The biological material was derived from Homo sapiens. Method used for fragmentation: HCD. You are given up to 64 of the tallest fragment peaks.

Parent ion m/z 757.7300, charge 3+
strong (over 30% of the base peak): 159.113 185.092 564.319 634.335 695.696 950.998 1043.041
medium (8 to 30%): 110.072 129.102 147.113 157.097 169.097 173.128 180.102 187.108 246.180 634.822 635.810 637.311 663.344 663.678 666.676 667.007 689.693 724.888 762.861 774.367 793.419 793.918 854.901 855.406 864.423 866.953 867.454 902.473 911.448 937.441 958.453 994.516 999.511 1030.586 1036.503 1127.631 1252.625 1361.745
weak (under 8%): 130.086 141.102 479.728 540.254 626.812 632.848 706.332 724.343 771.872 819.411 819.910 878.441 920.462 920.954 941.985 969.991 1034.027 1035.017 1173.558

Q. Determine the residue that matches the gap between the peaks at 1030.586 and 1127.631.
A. The interval measures 97.045 and matches proline (P), residue mass 97.053.

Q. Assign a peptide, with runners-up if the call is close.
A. SVPSPAFHSPHPPSEVTASIVK - almost certain, 99%

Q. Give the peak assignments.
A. 147.113 [y_1], 246.180 [y_2], 1030.586 [y_10], 1127.631 [y_11], 564.319 [y_11²⁺], 632.848 [y_12²⁺], 1361.745 [y_13], 724.888 [y_14²⁺], 793.419 [y_15²⁺], 866.953 [y_16²⁺], 902.473 [y_17²⁺], 950.998 [y_18²⁺], 994.516 [y_19²⁺], 663.344 [y_19³⁺], 1043.041 [y_20²⁺], 695.696 [y_20³⁺], 187.108 [b_2], 129.102 [y_1-H2O], 130.086 [y_1-NH3], 941.985 [y_18-H2O²⁺], 1034.027 [y_20-H2O²⁺], 169.097 [b_2-H2O], 159.113 [a_2], 157.097 [internal PS-CO], 185.092 [internal PS], 540.254 [internal PAFHS], 637.311 [internal PSPAFH], 110.072 [H immonium], 663.678 [y_19³⁺ M+1], 793.918 [y_15²⁺ M+1], 867.454 [y_16²⁺ M+1]